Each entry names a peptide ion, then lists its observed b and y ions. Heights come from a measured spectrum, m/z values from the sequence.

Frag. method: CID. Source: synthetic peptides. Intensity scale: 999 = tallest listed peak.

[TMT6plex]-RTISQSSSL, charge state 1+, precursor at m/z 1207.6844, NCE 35
386.271 : 230 b1
487.319 : 70 b2
521.257 : 40 y5
600.403 : 120 b3
608.289 : 50 y6
687.435 : 170 b4
815.494 : 290 b5
822.420 : 80 y8
902.526 : 260 b6
989.558 : 220 b7
1076.590 : 999 b8

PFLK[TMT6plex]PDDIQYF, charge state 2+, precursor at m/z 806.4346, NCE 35
329.150 : 40 y2
358.213 : 30 b3
457.208 : 20 y3
464.279 : 20 b6++
521.792 : 70 b7++
570.292 : 50 y4
578.334 : 60 b8++
627.832 : 20 y8++
642.363 : 210 b9++
684.374 : 20 y9++
685.319 : 20 y5
715.470 : 809 b4
723.895 : 999 b10++
757.908 : 20 y10++
897.399 : 220 y7
927.550 : 80 b6
1042.577 : 120 b7
1155.661 : 130 b8
1254.657 : 40 y8
1283.720 : 50 b9
1367.741 : 10 y9

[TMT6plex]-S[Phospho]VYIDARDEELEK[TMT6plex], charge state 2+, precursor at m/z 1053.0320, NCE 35
376.276 : 230 y1
397.169 : 20 b1
505.318 : 30 y2
574.311 : 20 y7++
609.830 : 120 y8++
615.292 : 20 b8++
618.402 : 160 y3
659.300 : 50 b3
679.813 : 10 b9++
723.885 : 10 y10++
744.334 : 40 b10++
747.445 : 120 y4
772.384 : 70 b4
800.877 : 20 b11++
805.417 : 70 y11++
854.951 : 240 y12++
865.398 : 270 b12++
876.488 : 320 y5
887.411 : 450 b5
958.448 : 480 b6
991.515 : 160 y6
1114.550 : 30 b7
1147.616 : 30 y7
1218.653 : 999 y8
1229.577 : 160 b8
1333.680 : 120 y9
1358.619 : 20 b9
1446.764 : 40 y10
1487.662 : 50 b10
1600.746 : 10 b11
1609.827 : 80 y11
1708.896 : 40 y12
1729.788 : 30 b12

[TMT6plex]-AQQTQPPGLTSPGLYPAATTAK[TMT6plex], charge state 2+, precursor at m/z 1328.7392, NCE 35
376.276 : 10 y1
429.266 : 70 b2
447.313 : 50 y2
548.361 : 50 y3
557.324 : 120 b3
649.408 : 100 y4
658.372 : 180 b4
659.882 : 50 y11++
720.445 : 90 y5
786.431 : 999 b5
791.482 : 10 y6
883.484 : 70 b6
887.501 : 50 y16++
888.535 : 709 y7
936.027 : 110 y17++
1000.057 : 20 y18++
1037.558 : 60 b8
1051.599 : 170 y8
1114.610 : 10 y20++
1150.642 : 170 b9
1164.683 : 40 y9
1221.704 : 60 y10
1251.689 : 170 b10
1318.757 : 130 y11
1338.721 : 50 b11
1405.789 : 160 y12
1506.837 : 150 y13
1605.880 : 100 b14
1619.921 : 30 y14
1676.942 : 110 y15
1768.943 : 180 b15
1773.995 : 110 y16
1871.048 : 719 y17
1937.033 : 10 b17
1999.106 : 30 y18

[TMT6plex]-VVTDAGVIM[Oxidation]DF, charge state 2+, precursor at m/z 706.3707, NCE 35
281.113 : 40 y2
329.239 : 30 b1
428.307 : 430 b2
529.355 : 40 b3
541.233 : 480 y4
640.301 : 30 y5
644.382 : 100 b4
697.323 : 170 y6
715.419 : 110 b5
768.360 : 60 y7
772.440 : 80 b6
871.509 : 999 b7
883.387 : 30 y8
984.434 : 759 y9
1083.503 : 30 y10
1131.628 : 110 b9
1246.655 : 20 b10

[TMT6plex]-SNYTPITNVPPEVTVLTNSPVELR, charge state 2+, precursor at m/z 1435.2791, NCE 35
594.308 : 71 b3
613.367 : 24 y5
695.356 : 262 b4
792.409 : 24 b5
814.442 : 48 y7
905.493 : 119 b6
915.489 : 95 y8
1006.541 : 48 b7
1028.573 : 95 y9
1120.584 : 380 b8
1219.652 : 619 b9
1228.690 : 143 y11
1277.182 : 24 y23++
1327.758 : 71 y12
1413.758 : 95 b11
1553.853 : 48 y14
1641.869 : 24 b13
1650.906 : 999 y15
1749.974 : 95 y16
1864.017 : 71 y17
1965.065 : 48 y18

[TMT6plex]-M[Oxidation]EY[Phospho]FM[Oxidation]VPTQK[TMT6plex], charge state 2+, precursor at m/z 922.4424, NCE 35
376.276 : 310 y1
377.206 : 60 b1
401.255 : 20 y5++
474.773 : 60 y6++
504.334 : 60 y2
506.248 : 70 b2
548.307 : 10 y7++
605.382 : 30 y3
669.822 : 20 y8++
702.435 : 999 y4
734.343 : 20 y9++
749.278 : 60 b3
801.503 : 140 y5
896.346 : 130 b4
948.539 : 30 y6
1043.382 : 80 b5
1095.607 : 60 y7
1142.450 : 410 b6
1239.503 : 20 b7
1338.637 : 70 y8
1340.551 : 30 b8
1467.679 : 30 y9
1468.609 : 100 b9

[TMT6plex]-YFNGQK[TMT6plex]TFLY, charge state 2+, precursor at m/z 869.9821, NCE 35
393.234 : 110 b1
540.302 : 90 b2
598.845 : 190 b6++
649.369 : 340 b7++
654.345 : 90 b3
711.366 : 40 b4
722.903 : 789 b8++
779.445 : 999 b9++
839.425 : 90 b5
900.539 : 80 y5
1028.598 : 20 y6
1085.619 : 100 y7
1196.683 : 20 b6
1199.662 : 380 y8
1297.730 : 10 b7
1346.731 : 160 y9

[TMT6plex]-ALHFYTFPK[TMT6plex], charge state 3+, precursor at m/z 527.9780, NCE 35
237.168 : 30 y2++
276.179 : 30 b3++
310.702 : 20 y3++
349.713 : 130 b4++
376.276 : 40 y1
414.291 : 30 b2
431.245 : 140 b5++
473.328 : 999 y2
481.768 : 210 b6++
516.292 : 20 y6++
551.350 : 90 b3
555.303 : 110 b7++
620.397 : 90 y3
698.419 : 30 b4
721.445 : 110 y4
884.508 : 30 y5
1109.598 : 10 b7

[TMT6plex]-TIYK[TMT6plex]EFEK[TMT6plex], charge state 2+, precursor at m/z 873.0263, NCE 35
331.218 : 260 b1
376.276 : 879 y1
444.302 : 290 b2
482.815 : 40 b4++
505.318 : 260 y2
547.337 : 140 b5++
569.847 : 150 y5++
607.365 : 280 b3
620.871 : 120 b6++
651.379 : 390 y6++
652.387 : 969 y3
685.392 : 500 b7++
707.921 : 579 y7++
781.429 : 639 y4
964.623 : 539 b4
1093.666 : 869 b5
1138.687 : 470 y5
1240.734 : 290 b6
1301.751 : 689 y6
1369.777 : 999 b7
1414.835 : 390 y7